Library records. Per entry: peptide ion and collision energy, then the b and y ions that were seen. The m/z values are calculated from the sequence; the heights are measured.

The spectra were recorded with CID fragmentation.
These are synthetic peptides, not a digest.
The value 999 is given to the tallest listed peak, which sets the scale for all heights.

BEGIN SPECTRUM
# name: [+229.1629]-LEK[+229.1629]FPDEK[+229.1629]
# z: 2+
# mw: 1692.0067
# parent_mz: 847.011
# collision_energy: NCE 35
[343.254, 30] b1
[376.276, 200] y1
[472.297, 90] b2
[488.815, 50] b4++
[505.318, 819] y2
[594.855, 320] b6++
[611.366, 190] y6++
[620.345, 30] y3
[659.376, 90] b7++
[675.887, 100] y7++
[717.398, 390] y4
[829.555, 320] b3
[864.466, 170] y5
[976.623, 300] b4
[1188.703, 999] b6
[1221.724, 130] y6
[1317.745, 150] b7
[1350.767, 70] y7
END SPECTRUM

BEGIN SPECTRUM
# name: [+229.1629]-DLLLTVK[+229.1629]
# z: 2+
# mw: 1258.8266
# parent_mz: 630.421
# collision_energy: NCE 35
[345.197, 569] b1
[376.276, 519] y1
[458.281, 619] b2
[475.344, 390] y2
[571.365, 999] b3
[576.392, 899] y3
[684.449, 669] b4
[689.476, 959] y4
[785.497, 350] b5
[802.560, 569] y5
[884.565, 160] b6
[915.644, 400] y6
END SPECTRUM

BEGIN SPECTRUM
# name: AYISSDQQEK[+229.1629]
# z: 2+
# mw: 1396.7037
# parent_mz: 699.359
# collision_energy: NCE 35
[235.108, 170] b2
[348.192, 180] b3
[376.276, 569] y1
[435.224, 170] b4
[438.735, 10] y5++
[482.251, 40] y6++
[505.318, 539] y2
[522.256, 60] b5
[525.767, 370] y7++
[582.309, 999] y8++
[633.377, 400] y3
[637.283, 170] b6
[663.841, 50] y9++
[761.435, 270] y4
[765.341, 140] b7
[876.462, 310] y5
[893.400, 180] b8
[963.494, 410] y6
[1022.443, 260] b9
[1050.526, 639] y7
[1163.611, 50] y8
END SPECTRUM

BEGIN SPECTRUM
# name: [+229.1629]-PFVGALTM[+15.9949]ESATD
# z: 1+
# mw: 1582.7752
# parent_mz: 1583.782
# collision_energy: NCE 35
[474.291, 150] b2
[573.360, 480] b3
[630.381, 390] b4
[701.418, 689] b5
[814.502, 999] b6
[883.371, 10] y8
[915.550, 779] b7
[954.408, 40] y9
[1011.430, 20] y10
[1062.586, 170] b8
[1110.498, 20] y11
[1191.628, 569] b9
[1257.567, 40] y12
[1278.660, 470] b10
[1349.697, 569] b11
[1450.745, 739] b12
END SPECTRUM